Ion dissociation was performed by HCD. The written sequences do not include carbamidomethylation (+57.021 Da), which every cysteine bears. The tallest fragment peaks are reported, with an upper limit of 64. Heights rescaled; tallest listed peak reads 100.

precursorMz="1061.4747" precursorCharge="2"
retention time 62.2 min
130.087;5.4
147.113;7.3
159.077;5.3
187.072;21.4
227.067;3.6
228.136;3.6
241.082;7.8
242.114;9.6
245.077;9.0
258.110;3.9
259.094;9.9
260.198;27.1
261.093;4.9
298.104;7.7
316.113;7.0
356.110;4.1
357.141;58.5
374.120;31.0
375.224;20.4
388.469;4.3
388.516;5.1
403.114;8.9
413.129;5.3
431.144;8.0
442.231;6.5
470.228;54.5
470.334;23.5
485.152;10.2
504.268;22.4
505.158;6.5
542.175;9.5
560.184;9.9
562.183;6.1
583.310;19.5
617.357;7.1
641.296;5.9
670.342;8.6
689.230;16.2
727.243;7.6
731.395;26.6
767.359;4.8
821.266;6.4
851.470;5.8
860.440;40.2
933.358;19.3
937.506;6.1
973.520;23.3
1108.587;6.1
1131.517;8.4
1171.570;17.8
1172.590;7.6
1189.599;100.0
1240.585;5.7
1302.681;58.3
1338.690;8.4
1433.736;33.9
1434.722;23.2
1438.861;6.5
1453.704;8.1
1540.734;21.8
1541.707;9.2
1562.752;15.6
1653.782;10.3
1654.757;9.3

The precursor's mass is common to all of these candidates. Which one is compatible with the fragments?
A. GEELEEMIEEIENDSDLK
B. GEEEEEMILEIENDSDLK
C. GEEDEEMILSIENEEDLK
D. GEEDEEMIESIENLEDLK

D, namely GEEDEEMIESIENLEDLK. Matches (b and y ions) = 5 for A, 5 for B, 14 for C and 18 for D.

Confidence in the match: 0.99
Assigned peaks: y1 at 147.113, y2 at 260.198, y3 at 375.224, y4 at 504.268, y5 at 617.357, y6 at 731.395, y7 at 860.440, y8 at 973.520, y10 at 1189.599, y11 at 1302.681, y12 at 1433.736, y13 at 1562.752, b2 at 187.072, b3 at 316.113, b4 at 431.144, b5 at 560.184, b6 at 689.230, b8 at 933.358, y1-NH3 at 130.087, b3-H2O at 298.104, b4-H2O at 413.129, b5-H2O at 542.175, a2 at 159.077, internal ED-H2O at 227.067, internal NL at 228.136, internal EE-H2O at 241.082, internal ED at 245.077, internal EE at 259.094, internal EM at 261.093, internal EED-H2O at 356.110, internal EED at 374.120, internal DEEM at 505.158